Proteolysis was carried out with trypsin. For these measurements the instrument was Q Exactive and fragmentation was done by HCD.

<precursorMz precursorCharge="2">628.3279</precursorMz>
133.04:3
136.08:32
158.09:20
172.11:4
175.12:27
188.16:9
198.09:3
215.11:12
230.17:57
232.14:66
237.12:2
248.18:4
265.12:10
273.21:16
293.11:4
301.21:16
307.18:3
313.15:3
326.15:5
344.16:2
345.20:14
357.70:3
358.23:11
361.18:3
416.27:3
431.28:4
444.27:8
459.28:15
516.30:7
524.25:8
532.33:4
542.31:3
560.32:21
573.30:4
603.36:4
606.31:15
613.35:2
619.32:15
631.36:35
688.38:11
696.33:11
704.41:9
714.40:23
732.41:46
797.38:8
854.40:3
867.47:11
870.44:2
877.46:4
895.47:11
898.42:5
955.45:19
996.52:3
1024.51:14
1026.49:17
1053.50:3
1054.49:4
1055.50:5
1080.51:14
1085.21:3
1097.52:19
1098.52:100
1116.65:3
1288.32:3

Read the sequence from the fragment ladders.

Precursor at m/z 628.3279 and 2+, hence neutral mass 1254.641 Da.

y series, C-terminal residue first, counted from water plus a proton (19.018):
y1 175.12: +156.10 = R
y2 232.14: +57.02 = G
y3 361.18: +129.04 = E
y4 524.25: +163.07 = Y
y6 696.33: +172.08 = possibly A + T (order not shown)
y7 797.38: +101.05 = T
y8 898.42: +101.04 = T
y9 955.45: +57.03 = G
Whole peptide (MH+) minus the last y ion: 300.20 = A with the terminal +229.16

b fragments, read from the N-terminus, starting with one proton (1.007):
b1 301.21: +300.20 = A with the terminal +229.16
b2 358.23: +57.02 = G
b3 459.28: +101.05 = T
b4 560.32: +101.04 = T
b5 631.36: +71.04 = A
b6 732.41: +101.05 = T
b7 895.47: +163.06 = Y
b8 1024.51: +129.04 = E
From the last b ion to the whole peptide (MH+, less water): 213.13 = possibly G + R, or N + V (order not shown)

The peptide matched here is [TMT6plex]-AGTTATYEGR; its mass is calculated as 1254.641 Da.

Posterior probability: 99%
Peak annotations: 232.14 y2+, 230.17 intact tag, 732.41 b6+, 631.36 b5+, 136.08 immonium Y, 175.12 y1+, 714.40 b6-H2O+, 560.32 b4+, 158.09 y1-NH3+, 955.45 y9+, 273.21 a1+, 301.21 b1+, 619.32 p-H2O++, 459.28 b3+, 1024.51 b8+, 215.11 y2-NH3+, 696.33 y6+, 895.47 b7+, 867.47 a7+, 358.23 b2+, 265.12 int TY, 704.41 a6+, 524.25 y4+, 797.38 y7+, 898.42 y8+, 431.28 a3+, 603.36 a5+, 293.11 int YE, 532.33 a4+, 877.46 b7-H2O+, 361.18 y3+, 996.52 a8+, 542.31 b4-H2O+, 313.15 y5++, 613.35 b5-H2O+, 237.12 int TY-CO, 344.16 y3-NH3+